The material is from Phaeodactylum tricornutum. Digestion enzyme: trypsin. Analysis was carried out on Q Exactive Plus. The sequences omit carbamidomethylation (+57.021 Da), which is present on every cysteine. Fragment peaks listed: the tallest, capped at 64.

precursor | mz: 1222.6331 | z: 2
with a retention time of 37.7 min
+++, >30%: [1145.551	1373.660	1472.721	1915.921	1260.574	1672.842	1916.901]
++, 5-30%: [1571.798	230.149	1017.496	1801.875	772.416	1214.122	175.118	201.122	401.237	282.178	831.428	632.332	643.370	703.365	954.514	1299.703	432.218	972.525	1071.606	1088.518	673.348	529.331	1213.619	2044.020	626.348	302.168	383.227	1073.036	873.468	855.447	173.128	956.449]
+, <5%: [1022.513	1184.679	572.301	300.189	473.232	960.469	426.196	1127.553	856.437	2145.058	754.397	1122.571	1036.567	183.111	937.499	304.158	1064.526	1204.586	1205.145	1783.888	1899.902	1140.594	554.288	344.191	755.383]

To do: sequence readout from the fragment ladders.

Precursor: m/z 1222.6331; charge: 2+; neutral mass: 2443.252 Da.

y ions, from the C-terminus, starting at water plus a proton (19.018):
y1 175.118: +156.100 = R
y2 304.158: +129.040 = E
y3 432.218: +128.060 = Q
y5 632.332: +200.114 = a gap, perhaps L/I + S, or T + V
y6 703.365: +71.033 = A
y7 831.428: +128.063 = Q
y8 960.469: +129.041 = E
y9 1017.496: +57.027 = G
y10 1088.518: +71.022 = A
y11 1145.551: +57.033 = G
y12 1260.574: +115.023 = D
y13 1373.660: +113.086 = L/I
y14 1472.721: +99.061 = V
y15 1571.798: +99.077 = V
y16 1672.842: +101.044 = T
y17 1801.875: +129.033 = E
y18 1915.921: +114.046 = N
y19 2044.020: +128.099 = K
y20 2145.058: +101.038 = T
The last y ion falls 299.20 short of MH+, which corresponds to unidentified residues

b-ion ladder, read starting at the N-terminus, from a single proton (1.007):
b2 201.122: +200.115 = a gap, perhaps L/I + S, or T + V
b3 300.189: +99.067 = V
b4 401.237: +101.048 = T
b5 529.331: +128.094 = K
b6 643.370: +114.039 = N
b7 772.416: +129.046 = E
b8 873.468: +101.052 = T
b9 972.525: +99.057 = V
b10 1071.606: +99.081 = V
b11 1184.679: +113.073 = L/I
b12 1299.703: +115.024 = D

Sequence with mass gaps: [gap 200.115]VTKNETVVLDGAGEQA[gap 200.114]QER. L is written for L/I.

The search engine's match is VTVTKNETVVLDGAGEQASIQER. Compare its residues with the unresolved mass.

200.115: VT, 200.116 by calculation
200.114: SI, 200.116 by calculation
Its calculated mass is 2443.255 Da, and the precursor gives 2443.252.

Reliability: very high
Annotation: 175.118 = y1, 304.158 = y2, 432.218 = y3, 632.332 = y5, 703.365 = y6, 831.428 = y7, 960.469 = y8, 1017.496 = y9, 1088.518 = y10, 1145.551 = y11, 1260.574 = y12, 1373.660 = y13, 1472.721 = y14, 1571.798 = y15, 1672.842 = y16, 1801.875 = y17, 1915.921 = y18, 2044.020 = y19, 1022.513 = y19(2+), 2145.058 = y20, 1073.036 = y20(2+), 1122.571 = y21(2+), 201.122 = b2, 300.189 = b3, 401.237 = b4, 529.331 = b5, 643.370 = b6, 772.416 = b7, 873.468 = b8, 972.525 = b9, 1071.606 = b10, 1184.679 = b11, 1299.703 = b12, 1783.888 = y17-H2O, 1064.526 = y20-NH3(2+), 183.111 = b2-H2O, 282.178 = b3-H2O, 383.227 = b4-H2O, 626.348 = b6-NH3, 754.397 = b7-H2O, 755.383 = b7-NH3, 855.447 = b8-H2O, 856.437 = b8-NH3, 954.514 = b9-H2O, 173.128 = a2, 1213.619 = parent-H2O(2+), 1214.122 = parent-NH3(2+), 230.149 = int. TK, 302.168 = int. TVT, 344.191 = int. TKN, 473.232 = int. TKNE